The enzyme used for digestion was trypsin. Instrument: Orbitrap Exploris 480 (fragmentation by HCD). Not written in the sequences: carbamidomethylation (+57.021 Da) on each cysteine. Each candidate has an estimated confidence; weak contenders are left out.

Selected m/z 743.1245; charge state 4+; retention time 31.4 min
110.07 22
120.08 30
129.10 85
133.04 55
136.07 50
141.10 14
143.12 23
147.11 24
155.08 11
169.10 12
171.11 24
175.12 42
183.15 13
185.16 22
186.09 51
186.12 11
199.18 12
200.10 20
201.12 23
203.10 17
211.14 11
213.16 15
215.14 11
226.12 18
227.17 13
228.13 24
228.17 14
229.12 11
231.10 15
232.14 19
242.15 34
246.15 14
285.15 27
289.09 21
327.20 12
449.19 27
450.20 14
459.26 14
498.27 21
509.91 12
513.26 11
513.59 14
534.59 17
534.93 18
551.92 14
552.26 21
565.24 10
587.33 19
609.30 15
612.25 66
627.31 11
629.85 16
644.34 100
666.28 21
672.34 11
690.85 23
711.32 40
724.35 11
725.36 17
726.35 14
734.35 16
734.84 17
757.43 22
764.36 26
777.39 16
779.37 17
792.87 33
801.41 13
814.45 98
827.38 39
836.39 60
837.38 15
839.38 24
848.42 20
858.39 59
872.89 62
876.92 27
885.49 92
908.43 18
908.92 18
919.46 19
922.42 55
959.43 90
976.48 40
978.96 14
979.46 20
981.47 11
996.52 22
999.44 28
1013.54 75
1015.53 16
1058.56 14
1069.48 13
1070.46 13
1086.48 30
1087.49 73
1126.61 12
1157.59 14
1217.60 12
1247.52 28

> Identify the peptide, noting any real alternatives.
1. ANVKPEQVDHVYM[+15.9949]GCVIQAGLGQNVAR	99%

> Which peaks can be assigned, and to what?
110.07 imm H, 133.04 imm C(cam), 136.07 imm Y, 175.12 y1, 186.09 b2, 228.13 int(GLG), 242.15 int(AGL), 246.15 y2, 285.15 b3, 459.26 y4, 509.91 b13+++, 587.33 y5, 644.34 y6, 690.85 b12++, 725.36 y26++++, 757.43 y7, 764.36 b13++, 792.87 b14++, 814.45 y8, 872.89 b15++, 876.92 y16++, 885.49 y9, 922.42 b16++, 978.96 b17++, 979.46 b17++ isotope, 996.52 y10-NH3, 1013.54 y10